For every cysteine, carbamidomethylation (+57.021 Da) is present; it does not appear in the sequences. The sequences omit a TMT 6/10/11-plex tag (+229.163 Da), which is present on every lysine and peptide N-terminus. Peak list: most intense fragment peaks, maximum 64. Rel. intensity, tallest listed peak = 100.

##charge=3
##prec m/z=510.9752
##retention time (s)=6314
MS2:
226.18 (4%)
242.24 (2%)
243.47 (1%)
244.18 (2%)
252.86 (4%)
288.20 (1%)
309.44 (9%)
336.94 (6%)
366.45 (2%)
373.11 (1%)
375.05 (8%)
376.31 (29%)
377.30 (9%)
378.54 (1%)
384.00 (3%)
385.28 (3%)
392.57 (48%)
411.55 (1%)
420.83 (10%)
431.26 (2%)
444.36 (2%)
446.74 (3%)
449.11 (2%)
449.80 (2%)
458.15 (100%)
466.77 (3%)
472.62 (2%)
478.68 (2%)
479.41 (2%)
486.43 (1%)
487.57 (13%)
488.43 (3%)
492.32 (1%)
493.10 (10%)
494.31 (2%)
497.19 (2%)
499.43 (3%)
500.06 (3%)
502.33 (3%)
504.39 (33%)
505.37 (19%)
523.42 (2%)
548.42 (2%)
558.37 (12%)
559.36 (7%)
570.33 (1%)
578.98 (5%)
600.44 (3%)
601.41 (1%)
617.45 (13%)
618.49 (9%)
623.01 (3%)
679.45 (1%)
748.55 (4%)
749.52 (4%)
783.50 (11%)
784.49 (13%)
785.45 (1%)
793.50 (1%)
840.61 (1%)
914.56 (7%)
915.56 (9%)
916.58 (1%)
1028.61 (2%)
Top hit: TLNPQMLQK
Posterior probability: 0.99
Modifications: only the fixed ones
Elemental formula: C62[13C]8H121N15[15N]2O18S
Monoisotopic mass: 1529.9005 Da
Explained intensity: 65%
Bond coverage: 5 of 8
Protein match: Protein SDA1 homolog (SDAD1, Q9NVU7)
Protein positions: 441-449
Taxon: Homo sapiens
Precursor neutral mass: 1529.904 Da
Peak identities:
| m/z | ion |
|---|---|
| 376.31 | y1 +K |
| 504.39 | y2 +Q |
| 252.86 | y2 2+ |
| 617.45 | y3 +L |
| 309.44 | y3 2+ |
| 748.55 | y4 +M |
| 375.05 | y4 2+ |
| 487.57 | y6 2+ +PQ |
| 558.37 | b3 +TLN |
| 783.50 | b5 +PQ |
| 392.57 | b5 2+ |
| 914.56 | b6 +M |
| 458.15 | b6 2+ |
| 600.44 | y3-NH3 |
| 377.30 | y1 isotope |
| 601.41 | y3-NH3 isotope |

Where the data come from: The sample was taken from Homo sapiens. Conditions of this sample: run type: fraction series; strain: Jurkat; material: cells; health: T-cell acute lymphoblastic leukemia cell line; time: 4 hours; tmt channels: vehicle (DMSO) x3, ALV1 1 µM, ALV2 1 µM; fraction: 13. Cleaved with trypsin. Acquisition details: instrument Orbitrap Fusion Lumos, fragmentation CID. Fragment masses are of low resolution, good to about 0.5 m/z.